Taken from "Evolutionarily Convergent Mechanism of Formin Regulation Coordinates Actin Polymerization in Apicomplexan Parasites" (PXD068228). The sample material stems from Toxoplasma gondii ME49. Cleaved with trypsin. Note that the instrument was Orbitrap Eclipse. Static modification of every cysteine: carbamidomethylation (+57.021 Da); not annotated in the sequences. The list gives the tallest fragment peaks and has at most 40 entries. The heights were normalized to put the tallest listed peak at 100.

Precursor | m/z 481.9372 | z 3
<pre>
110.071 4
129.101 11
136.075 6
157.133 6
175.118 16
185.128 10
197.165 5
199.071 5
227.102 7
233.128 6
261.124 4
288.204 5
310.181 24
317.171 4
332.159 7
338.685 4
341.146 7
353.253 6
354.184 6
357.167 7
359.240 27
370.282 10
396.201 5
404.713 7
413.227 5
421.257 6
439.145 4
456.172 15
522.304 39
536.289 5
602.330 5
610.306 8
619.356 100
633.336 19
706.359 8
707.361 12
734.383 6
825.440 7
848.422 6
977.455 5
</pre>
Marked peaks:
b2++ 129.101
imm(Y) 136.075
int AL-CO 157.133
y1+ 175.118
int AL 185.128
int PE 227.102
int PY-CO 233.128
int PY 261.124
y2+ 288.204
y5++ 310.181
int PYA 332.159
int PEN 341.146
b3-NH3+ 353.253
y3+ 359.240
b3+ 370.282
b7-NH3++ 404.713
b7++ 413.227
int PEND 456.172
y4+ 522.304
y5-NH3+ 602.330
y5+ 619.356
y6+ 734.383
b7+ 825.440
y7+ 848.422
Putative peptide: KKIPENDPYALR
Match probability: 99%
Mods: none | Elemental formula: C65H106N18O19 | Error: +1.1 ppm | Observed mass: 1442.790 Da